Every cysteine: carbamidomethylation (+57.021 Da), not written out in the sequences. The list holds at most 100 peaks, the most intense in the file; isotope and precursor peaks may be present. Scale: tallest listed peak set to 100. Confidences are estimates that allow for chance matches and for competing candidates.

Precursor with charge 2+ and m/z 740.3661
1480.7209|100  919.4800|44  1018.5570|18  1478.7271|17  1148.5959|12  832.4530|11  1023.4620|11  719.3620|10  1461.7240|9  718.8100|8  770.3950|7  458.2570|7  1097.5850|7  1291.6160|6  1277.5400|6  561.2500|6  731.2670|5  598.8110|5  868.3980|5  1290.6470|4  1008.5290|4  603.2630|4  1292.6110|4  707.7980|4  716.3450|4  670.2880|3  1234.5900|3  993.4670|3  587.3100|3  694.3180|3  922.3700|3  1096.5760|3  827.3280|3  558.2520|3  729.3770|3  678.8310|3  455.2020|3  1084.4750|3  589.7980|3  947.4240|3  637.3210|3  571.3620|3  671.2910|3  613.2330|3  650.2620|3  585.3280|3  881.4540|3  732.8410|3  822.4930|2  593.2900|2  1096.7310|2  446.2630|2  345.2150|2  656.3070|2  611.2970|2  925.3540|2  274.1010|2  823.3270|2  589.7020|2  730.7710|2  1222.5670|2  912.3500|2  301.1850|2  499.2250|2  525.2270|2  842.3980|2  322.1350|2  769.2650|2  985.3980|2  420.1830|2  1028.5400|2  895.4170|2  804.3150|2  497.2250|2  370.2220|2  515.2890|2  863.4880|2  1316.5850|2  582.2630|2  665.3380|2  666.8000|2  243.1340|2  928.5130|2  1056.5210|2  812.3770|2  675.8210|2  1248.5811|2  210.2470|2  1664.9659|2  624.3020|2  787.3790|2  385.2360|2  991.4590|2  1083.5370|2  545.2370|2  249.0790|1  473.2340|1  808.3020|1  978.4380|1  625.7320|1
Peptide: STGSEVSLCLEAVK
Match probability: 80%
Lower-ranked matches: none close
Fragment ions:
m/z 446.2630: y(4)
m/z 719.3620: y(6)
m/z 832.4530: y(7)
m/z 919.4800: y(8)
m/z 1018.5570: y(9)
m/z 561.2500: b(6)
m/z 637.3210: y(12)-18^2

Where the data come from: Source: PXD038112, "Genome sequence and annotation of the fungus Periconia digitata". In terms of species, the sample is from Periconia digitata. The sample: strain: Y3 (CNCM I-4278); material: mycelium. For digestion, trypsin was used. Analysis was carried out on timsTOF Pro.